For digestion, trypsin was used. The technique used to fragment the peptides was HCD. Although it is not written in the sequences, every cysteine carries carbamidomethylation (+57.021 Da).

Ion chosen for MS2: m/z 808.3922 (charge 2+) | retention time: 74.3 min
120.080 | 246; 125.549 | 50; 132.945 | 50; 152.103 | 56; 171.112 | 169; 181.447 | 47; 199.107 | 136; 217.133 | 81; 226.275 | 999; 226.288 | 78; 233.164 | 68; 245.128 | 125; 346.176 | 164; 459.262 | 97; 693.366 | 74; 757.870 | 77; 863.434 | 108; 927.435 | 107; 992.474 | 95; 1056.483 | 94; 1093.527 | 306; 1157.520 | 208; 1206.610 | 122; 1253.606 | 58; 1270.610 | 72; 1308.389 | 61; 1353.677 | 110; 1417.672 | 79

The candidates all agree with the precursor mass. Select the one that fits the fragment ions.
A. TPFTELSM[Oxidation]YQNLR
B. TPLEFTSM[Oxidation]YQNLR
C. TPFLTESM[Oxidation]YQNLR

Choice C (TPFLTESM[Oxidation]YQNLR). Number of matched b and y ions: 7 for A, 5 for B and 10 for C.

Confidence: 0.99
Fragment assignments: immonium F = 120.080; a2+ = 171.112; b2+ = 199.107; int. PF-CO = 217.133; int. PF = 245.128; b3+ = 346.176; b4+ = 459.262; y5+ = 693.366; y12++ = 757.870; y7-CH4SO+ = 863.434; y7+ = 927.435; y8-CH4SO+ = 992.474; y8+ = 1056.483; y9-CH4SO+ = 1093.527; y9+ = 1157.520; y10-CH4SO+ = 1206.610; y10+ = 1270.610; y11-CH4SO+ = 1353.677; y11+ = 1417.672